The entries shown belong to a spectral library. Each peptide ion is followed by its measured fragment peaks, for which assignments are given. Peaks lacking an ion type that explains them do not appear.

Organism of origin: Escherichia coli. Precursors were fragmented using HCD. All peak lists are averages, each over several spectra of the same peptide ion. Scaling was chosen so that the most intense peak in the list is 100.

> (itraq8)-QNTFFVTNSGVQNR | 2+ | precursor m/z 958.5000
101.072|9% = immonium Q, 157.098|12% = GV internal, 175.120|65% = y1, 272.137|11% = y2-NH3, 305.212|39% = intact tag
400.197|11% = y3-NH3, 405.276|23% = a1, 417.225|12% = y3, 433.271|100% = b1, 519.329|8% = a2
547.315|46% = b2, 573.315|17% = y5, 630.352|11% = b3-H2O, 648.365|25% = b3, 660.346|20% = y6
774.388|25% = y7, 795.432|32% = b4, 875.440|49% = y8, 876.433|26% = y8 13C, 942.498|31% = b5
949.503|8% = p-H2O²⁺, 949.992|43% = p-NH3²⁺, 974.506|36% = y9, 1121.574|44% = y10, 1268.643|26% = y11
1269.646|30% = y11 13C, 1369.696|31% = y12, 1483.740|59% = y13
Confidence in the match: very strong

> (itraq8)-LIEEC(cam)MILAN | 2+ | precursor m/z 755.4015
102.056|23% = immonium E, 104.054|93% = immonium M, 133.044|35% = immonium C(cam), 133.061|100% = y1, 157.134|21% = LA-CO internal
185.129|24% = LA internal, 187.072|36% = y2-NH3, 204.099|48% = y2, 217.136|11% = MI-CO internal, 245.131|7% = MI internal
259.094|13% = EE internal, 305.211|22% = intact tag, 317.182|7% = y3, 390.300|8% = a1, 418.295|74% = b1
531.380|63% = b2, 660.425|40% = b3, 789.466|42% = b4, 921.503|16% = a5, 949.498|100% = b5
1193.622|30% = b7
Confidence in the match: very strong

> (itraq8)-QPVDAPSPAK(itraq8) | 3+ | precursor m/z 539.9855
101.072|3% = immonium Q, 141.103|16% = AP-CO internal, 157.098|18% = PS-CO internal, 167.083|7% = PS-H2O internal, 169.098|8% = AP internal
169.135|20% = PV-CO internal, 185.094|11% = PS internal, 197.130|4% = PV internal, 305.211|12% = intact tag, 310.208|29% = y3²⁺
312.158|28% = PVD internal, 383.195|5% = PVDA internal, 405.276|8% = a1, 433.271|100% = b1, 451.318|33% = y1
522.356|23% = y2, 619.409|24% = y3, 629.395|3% = b3, 706.444|7% = y4, 716.427|4% = a4
744.422|21% = b4, 803.495|7% = y5, 815.459|12% = b5
Confidence in the match: very strong